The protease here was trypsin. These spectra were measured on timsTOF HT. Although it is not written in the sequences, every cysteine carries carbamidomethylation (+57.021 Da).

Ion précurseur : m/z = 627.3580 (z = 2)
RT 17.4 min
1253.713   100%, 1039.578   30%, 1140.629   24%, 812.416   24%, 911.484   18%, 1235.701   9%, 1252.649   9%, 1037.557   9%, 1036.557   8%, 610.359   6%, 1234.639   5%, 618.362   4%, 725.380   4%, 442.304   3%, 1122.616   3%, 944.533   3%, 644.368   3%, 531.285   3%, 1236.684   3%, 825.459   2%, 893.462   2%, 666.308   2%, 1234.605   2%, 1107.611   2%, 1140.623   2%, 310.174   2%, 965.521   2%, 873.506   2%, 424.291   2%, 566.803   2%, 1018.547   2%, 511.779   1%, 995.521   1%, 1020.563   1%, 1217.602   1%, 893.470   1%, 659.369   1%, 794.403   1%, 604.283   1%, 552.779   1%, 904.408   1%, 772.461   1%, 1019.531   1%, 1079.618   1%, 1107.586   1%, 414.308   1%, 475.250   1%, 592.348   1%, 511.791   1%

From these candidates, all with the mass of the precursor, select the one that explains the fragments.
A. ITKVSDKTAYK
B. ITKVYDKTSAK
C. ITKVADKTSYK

A = ITKVSDKTAYK.

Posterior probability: 99%
Explained peaks: [(310.174, "y2"), (414.308, "a4"), (424.291, "b4-18"), (442.304, "b4"), (511.779, "y9-17^2+"), (592.348, "y5-18"), (610.359, "y5"), (618.362, "precursor-18^2+"), (644.368, "b6"), (725.380, "y6"), (772.461, "b7"), (794.403, "y7-18"), (812.416, "y7"), (873.506, "b8"), (893.470, "y8-18"), (911.484, "y8"), (944.533, "b9"), (1039.578, "y9"), (1107.611, "b10"), (1122.616, "y10-18"), (1140.623, "y10"), (1253.713, "precursor")]